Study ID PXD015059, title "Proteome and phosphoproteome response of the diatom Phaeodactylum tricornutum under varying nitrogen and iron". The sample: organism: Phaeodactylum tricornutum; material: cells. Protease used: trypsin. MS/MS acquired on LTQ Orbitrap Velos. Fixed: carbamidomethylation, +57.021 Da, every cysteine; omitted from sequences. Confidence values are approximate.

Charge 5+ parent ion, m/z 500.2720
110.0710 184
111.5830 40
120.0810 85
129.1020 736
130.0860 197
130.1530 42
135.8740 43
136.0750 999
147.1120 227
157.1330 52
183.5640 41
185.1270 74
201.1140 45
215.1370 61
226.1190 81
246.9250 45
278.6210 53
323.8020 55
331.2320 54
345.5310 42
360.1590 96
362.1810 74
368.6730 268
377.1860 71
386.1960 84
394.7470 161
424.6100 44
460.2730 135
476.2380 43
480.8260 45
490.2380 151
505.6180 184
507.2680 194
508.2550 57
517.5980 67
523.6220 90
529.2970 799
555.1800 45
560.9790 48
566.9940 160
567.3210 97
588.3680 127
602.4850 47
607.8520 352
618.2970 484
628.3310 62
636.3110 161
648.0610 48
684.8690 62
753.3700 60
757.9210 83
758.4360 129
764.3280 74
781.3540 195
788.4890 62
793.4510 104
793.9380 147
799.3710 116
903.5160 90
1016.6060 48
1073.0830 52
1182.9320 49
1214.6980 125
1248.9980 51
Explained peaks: {"136.0750": "immonium Y", "529.2970": "y15^3", "129.1020": "y1-18", "618.2970": "b5-18", "607.8520": "y11^2", "147.1120": "y1", "130.0860": "y1-17", "781.3540": "b6-18", "507.2680": "int(LHQQ)", "505.6180": "y14^3", "110.0710": "immonium H", "636.3110": "b5", "394.7470": "y7^2", "566.9940": "y16^3", "490.2380": "b4-18", "460.2730": "y4", "588.3680": "y5", "1214.6980": "y11", "799.3710": "b6", "793.4510": "y15^2", "903.5160": "y8", "757.9210": "y14^2", "362.1810": "b3-18", "185.1270": "int(LA)", "788.4890": "y7", "215.1370": "a2", "508.2550": "b4", "331.2320": "y3", "157.1330": "int(LA-28)", "1016.6060": "y9"}
Best match: ELHQQYLAGDKPTLDSLKELAK [0.99]
Modifications: none
Theoretical neutral mass: 2496.3224 Da
Precursor mass error: +0.5 ppm
Explained intensity: 73%
Cleavages seen: 13 of 21
Precursor neutral mass: 2496.324 Da
Order not shown by the fragments: E1-Q4, G9-K11, P12-T13, S16-L17, L20-A21